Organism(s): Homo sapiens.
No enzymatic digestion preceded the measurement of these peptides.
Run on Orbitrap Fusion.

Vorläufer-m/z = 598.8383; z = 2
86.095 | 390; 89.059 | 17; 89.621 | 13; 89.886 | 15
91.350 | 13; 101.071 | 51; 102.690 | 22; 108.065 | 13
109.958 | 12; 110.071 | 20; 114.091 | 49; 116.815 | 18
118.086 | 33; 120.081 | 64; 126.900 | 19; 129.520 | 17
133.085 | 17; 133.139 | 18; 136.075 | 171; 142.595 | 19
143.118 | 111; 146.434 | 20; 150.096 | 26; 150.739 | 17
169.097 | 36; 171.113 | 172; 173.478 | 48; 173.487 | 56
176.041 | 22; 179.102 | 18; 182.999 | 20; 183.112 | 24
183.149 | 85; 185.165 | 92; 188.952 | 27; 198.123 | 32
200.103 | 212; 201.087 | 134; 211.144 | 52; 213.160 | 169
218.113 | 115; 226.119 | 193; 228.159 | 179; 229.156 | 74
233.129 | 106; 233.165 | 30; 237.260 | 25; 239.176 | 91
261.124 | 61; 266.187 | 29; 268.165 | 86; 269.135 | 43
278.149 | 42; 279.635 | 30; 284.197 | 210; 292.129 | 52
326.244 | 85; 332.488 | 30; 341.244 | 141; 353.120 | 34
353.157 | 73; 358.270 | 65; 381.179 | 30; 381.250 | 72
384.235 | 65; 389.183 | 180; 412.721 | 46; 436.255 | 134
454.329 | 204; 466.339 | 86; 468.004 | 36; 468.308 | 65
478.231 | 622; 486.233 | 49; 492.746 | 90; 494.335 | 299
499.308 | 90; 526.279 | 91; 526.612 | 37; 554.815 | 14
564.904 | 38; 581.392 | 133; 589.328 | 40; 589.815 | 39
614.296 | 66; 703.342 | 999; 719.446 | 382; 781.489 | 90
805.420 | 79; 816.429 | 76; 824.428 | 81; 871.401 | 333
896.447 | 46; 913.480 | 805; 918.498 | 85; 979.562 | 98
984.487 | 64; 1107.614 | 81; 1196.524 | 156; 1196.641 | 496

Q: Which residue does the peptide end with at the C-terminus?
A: The residue is alanine (A).

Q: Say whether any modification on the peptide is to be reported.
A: No, nothing to report.

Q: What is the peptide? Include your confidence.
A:
  GLLPLPQPYQA [confident, 99%]

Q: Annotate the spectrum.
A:
- imm. L/I, 86.095
- imm. Q, 101.071
- imm. Y, 136.075
- a2, 143.118
- b2, 171.113
- int(LP-CO), 183.149
- int(PQ-CO), 198.123
- y2-H2O, 200.103
- y2-NH3, 201.087
- int(LP), 211.144
- y2, 218.113
- int(PQ), 226.119
- int(PY-CO), 233.129
- int(PY), 261.124
- b3-H2O, 266.187
- b3, 284.197
- int(YQ), 292.129
- y3, 381.179
- b4, 381.250
- int(QPY), 389.183
- int(PLPQ), 436.255
- a5, 466.339
- y4, 478.231
- int(PQPY), 486.233
- b5, 494.335
- int(PQPYQ), 614.296
- y6, 703.342
- b7, 719.446
- y7, 816.429
- y8-NH3, 896.447
- y8, 913.480
- b9, 979.562
- b10, 1107.614

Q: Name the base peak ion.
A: mz=703.342; ion=y6; description=the last 6 residues (PQPYQA), charge 1+

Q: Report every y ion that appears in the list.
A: y2, y3, y4, y6, y7 and y8.